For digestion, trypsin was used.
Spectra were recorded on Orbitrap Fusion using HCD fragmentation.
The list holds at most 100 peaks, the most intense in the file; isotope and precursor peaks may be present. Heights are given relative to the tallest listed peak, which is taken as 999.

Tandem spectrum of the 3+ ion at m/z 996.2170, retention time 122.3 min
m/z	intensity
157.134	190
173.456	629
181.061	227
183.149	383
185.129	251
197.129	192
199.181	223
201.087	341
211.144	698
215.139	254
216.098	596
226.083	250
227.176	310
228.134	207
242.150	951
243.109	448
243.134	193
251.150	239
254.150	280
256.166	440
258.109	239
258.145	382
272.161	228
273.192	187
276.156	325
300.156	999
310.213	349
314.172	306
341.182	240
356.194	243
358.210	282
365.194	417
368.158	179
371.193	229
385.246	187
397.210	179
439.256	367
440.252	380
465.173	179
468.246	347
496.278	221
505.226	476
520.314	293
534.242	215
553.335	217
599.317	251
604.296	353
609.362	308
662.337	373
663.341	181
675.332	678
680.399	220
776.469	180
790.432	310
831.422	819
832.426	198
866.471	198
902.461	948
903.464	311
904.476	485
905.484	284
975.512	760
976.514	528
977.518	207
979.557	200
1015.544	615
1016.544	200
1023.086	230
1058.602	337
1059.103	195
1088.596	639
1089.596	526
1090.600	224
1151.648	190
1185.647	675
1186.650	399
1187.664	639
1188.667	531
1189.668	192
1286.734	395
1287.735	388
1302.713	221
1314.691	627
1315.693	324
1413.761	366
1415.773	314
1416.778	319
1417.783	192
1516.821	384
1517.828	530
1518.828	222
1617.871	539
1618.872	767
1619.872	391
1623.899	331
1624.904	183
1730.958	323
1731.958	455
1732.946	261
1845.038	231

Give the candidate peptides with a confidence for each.
AAIQNSTSVASLLLTTEVVIANKKEEEK - 0.98

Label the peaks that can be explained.
m/z 254.150: int(ASL-H2O)
m/z 256.166: b3
m/z 258.145: y2-H2O
m/z 272.161: int(ASL)
m/z 276.156: y2
m/z 356.194: int(IQN)
m/z 385.246: int(ASLL)
m/z 534.242: y4
m/z 662.337: y5
m/z 663.341: y5 isotope
m/z 790.432: y6
m/z 904.476: y7
m/z 905.484: y7 isotope
m/z 975.512: y8
m/z 976.514: y8 isotope
m/z 977.518: y8 2nd isotope
m/z 1088.596: y9
m/z 1089.596: y9 isotope
m/z 1090.600: y9 2nd isotope
m/z 1187.664: y10
m/z 1188.667: y10 isotope
m/z 1189.668: y10 2nd isotope
m/z 1286.734: y11
m/z 1287.735: y11 isotope
m/z 1415.773: y12
m/z 1416.778: y12 isotope
m/z 1417.783: y12 2nd isotope
m/z 1516.821: y13
m/z 1517.828: y13 isotope
m/z 1518.828: y13 2nd isotope
m/z 1617.871: y14
m/z 1618.872: y14 isotope
m/z 1619.872: y14 2nd isotope
m/z 1730.958: y15
m/z 1731.958: y15 isotope